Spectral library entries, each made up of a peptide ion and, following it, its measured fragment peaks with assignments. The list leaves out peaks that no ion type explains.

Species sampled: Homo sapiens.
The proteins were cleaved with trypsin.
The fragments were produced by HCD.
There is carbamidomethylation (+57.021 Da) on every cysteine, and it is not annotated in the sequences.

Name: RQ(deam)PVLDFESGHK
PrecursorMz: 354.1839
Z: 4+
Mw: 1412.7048
peakList:
  110.072: 27  # Imm-H
  112.088: 7  # Imm-R-NH3
  120.081: 45  # Imm-F
  129.102: 10  # y1-H2O
  130.087: 6  # y1-NH3
  147.113: 11  # y1
  167.093: 5  # int(GH-CO)
  195.088: 8  # int(GH)
  201.124: 21  # int(LD-CO)
  227.103: 5  # int(Q(deam)P)
  229.119: 22  # int(LD)
  235.108: 54  # int(DF-CO)
  258.156: 10  # a2
  263.102: 9  # int(DF)
  264.110: 6  # int(SGH-H2O)
  266.162: 8  # y2-H2O
  268.141: 10  # b2-H2O
  269.124: 5  # b2-NH3
  282.119: 10  # int(SGH)
  284.172: 11  # y2
  286.151: 100  # b2
  341.194: 10  # y3
  365.194: 9  # b3-H2O
  383.204: 70  # b3
  401.181: 5  # y7-H2O++
  410.188: 10  # y7++
  428.225: 36  # y4
  454.278: 40  # a4
  466.729: 9  # y8++
  482.273: 59  # b4
  539.257: 17  # y5-H2O
  557.269: 43  # y5
  686.329: 7  # y6-H2O
  704.336: 38  # y6
  710.384: 5  # b6
  801.355: 7  # y7-H2O
  819.365: 44  # y7
Probability correct: 0.99

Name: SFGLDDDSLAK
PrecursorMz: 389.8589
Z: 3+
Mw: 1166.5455
peakList:
  120.082: 26  # Imm-F
  129.103: 7  # y1-H2O
  130.087: 4  # y1-NH3
  143.119: 54  # int(GL-CO)
  147.114: 8  # y1
  171.114: 13  # int(GL)
  200.140: 2  # y2-H2O
  201.125: 3  # y2-NH3
  205.099: 2  # int(FG)
  207.114: 100  # a2
  218.151: 14  # y2
  229.119: 3  # int(LD)
  231.063: 2  # int(DD)
  235.109: 10  # b2
  286.142: 3  # int(GLD)
  292.131: 11  # b3
  331.237: 2  # y3
  400.259: 7  # y4-H2O
  418.269: 3  # y4
  515.286: 13  # y5-H2O
  533.298: 6  # y5
  630.314: 10  # y6-H2O
  648.325: 5  # y6
  745.342: 35  # y7-H2O
  763.352: 12  # y7
Probability correct: 0.99

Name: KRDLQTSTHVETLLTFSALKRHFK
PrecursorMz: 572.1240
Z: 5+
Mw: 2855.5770
peakList:
  110.072: 21  # Imm-H
  120.081: 22  # Imm-F
  129.102: 18  # y1-H2O
  294.181: 13  # y2
  312.677: 16  # b5-NH3++
  356.524: 17  # b9+++
  400.231: 16  # b3
  432.561: 32  # b11+++
  466.244: 29  # b12+++
  493.800: 29  # y8++
  525.279: 20  # b9-H2O++
  525.775: 26  # b9-NH3++
  534.284: 100  # b9++
  558.326: 13  # y9-H2O++
  567.333: 53  # y9++
  568.522: 20  # precursor-H2O^5
  568.722: 63  # precursor-NH3^5
  568.920: 61  # precursor-NH3^5 13C
  569.118: 31  # precursor-NH3^5 13C2
  569.321: 12  # precursor-NH3^5 13C3
  583.819: 22  # b10++
  587.342: 19  # y4
  608.852: 21  # y10-H2O++
  617.857: 100  # y10++
  648.337: 19  # b11++
  665.395: 17  # y11-H2O++
  674.399: 74  # y11++
  689.859: 34  # b12-H2O++
  690.354: 51  # b12-NH3++
  698.862: 34  # b12++
  715.438: 17  # y5
  730.940: 16  # y12++
  731.442: 19  # y12++ 13C
  739.413: 21  # y19+++
  739.744: 32  # y19+++ 13C
  746.399: 23  # b13-H2O++
  746.900: 25  # b13-H2O++ 13C
  755.405: 46  # b13++
  772.458: 11  # y13-H2O++
  772.952: 12  # y13-NH3++
  781.465: 47  # y13++
  811.948: 16  # b14++
  836.981: 19  # y14-H2O++
  845.985: 54  # y14++
  895.521: 11  # y15++
  896.018: 13  # y15++ 13C
  986.584: 13  # y8
Probability correct: 0.99

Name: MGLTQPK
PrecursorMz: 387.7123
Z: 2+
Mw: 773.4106
peakList:
  129.102: 2  # y1-H2O
  147.113: 2  # y1
  161.074: 4  # a2
  189.070: 17  # b2
  226.155: 5  # y2-H2O
  230.114: 3  # int(TQ)
  244.166: 27  # y2
  302.153: 3  # b3
  372.224: 3  # y3
  473.273: 20  # y4
  586.355: 24  # y5
  643.378: 100  # y6
Probability correct: 0.99